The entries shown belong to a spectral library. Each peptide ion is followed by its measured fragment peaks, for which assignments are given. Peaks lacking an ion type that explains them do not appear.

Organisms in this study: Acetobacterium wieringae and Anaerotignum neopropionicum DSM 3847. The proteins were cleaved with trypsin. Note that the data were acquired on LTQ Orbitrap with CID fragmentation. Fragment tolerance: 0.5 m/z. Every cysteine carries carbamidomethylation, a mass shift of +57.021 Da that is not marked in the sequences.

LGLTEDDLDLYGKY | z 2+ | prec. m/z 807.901
367.27, 15 = y3 or b4-H2O / 530.39, 33 = y4 / 758.46, 12 = y6 / 798.78, 36 = precursor-H2O^2+ / 839.30, 21 = b8-H2O / 857.44, 12 = b8 / 871.41, 20 = y7 / 972.20, 23 = b9
1230.46, 100 = y10 / 1248.58, 54 = b11
Confidence: 0.99